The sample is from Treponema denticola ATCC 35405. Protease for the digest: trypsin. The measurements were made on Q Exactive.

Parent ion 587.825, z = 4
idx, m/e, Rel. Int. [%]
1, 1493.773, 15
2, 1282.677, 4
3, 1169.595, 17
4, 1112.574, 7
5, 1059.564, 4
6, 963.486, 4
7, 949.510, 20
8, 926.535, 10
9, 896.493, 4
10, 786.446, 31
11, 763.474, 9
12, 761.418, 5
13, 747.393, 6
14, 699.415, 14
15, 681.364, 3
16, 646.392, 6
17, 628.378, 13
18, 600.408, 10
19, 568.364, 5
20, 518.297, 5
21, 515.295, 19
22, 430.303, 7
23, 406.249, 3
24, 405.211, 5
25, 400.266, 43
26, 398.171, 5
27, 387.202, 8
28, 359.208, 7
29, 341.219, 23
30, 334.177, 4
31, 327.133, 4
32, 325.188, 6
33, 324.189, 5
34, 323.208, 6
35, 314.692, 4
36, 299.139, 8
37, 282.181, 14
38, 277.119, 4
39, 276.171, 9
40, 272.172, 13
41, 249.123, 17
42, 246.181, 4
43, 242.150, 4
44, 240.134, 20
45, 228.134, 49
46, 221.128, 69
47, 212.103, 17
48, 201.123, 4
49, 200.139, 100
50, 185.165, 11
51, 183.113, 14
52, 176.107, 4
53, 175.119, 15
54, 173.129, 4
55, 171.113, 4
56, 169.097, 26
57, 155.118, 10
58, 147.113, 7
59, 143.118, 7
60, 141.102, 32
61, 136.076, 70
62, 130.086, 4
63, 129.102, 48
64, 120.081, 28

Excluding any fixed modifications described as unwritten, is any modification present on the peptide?
No, nothing to report.

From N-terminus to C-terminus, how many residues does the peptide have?
21 residues in total.

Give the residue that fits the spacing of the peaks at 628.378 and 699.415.
Spacing 71.037 -> alanine (A), residue mass 71.037.

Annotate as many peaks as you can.
  175.119 y1 +R
  272.172 y2 +P
  400.266 y3 +K
  515.295 y4 +D
  628.378 y5 +L
  314.692 y5^2
  699.415 y6 +A
  786.446 y7 +S
  949.510 y8 +Y
  1112.574 y9 +Y
  1169.595 y10 +G
  1282.677 y11 +I
  1493.773 y13 +PN
  747.393 y13^2
  228.134 b2 +NL
  341.219 b3 +I
  323.208 b3-H2O
  324.189 b3-NH3
  200.139 a2
  141.102 PA-CO internal
  143.118 IG-CO internal
  169.097 PA internal
  171.113 IG internal
  212.103 PN internal
  240.134 PAA internal
  276.171 FK internal
  282.181 IPA internal
  299.139 YY-CO internal
  325.188 PNI internal
  327.133 YY internal
  334.177 IGY internal
  387.202 PAAF internal
  120.081 Imm-F
  136.076 Imm-Y

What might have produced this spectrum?
NLIPAAFKPNIGYYSALDKPR (prob. 99%)

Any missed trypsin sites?
No missed cleavages.

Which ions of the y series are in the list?
y1, y2, y3, y4, y5, y6, y7, y8, y9, y10, y11 and y13.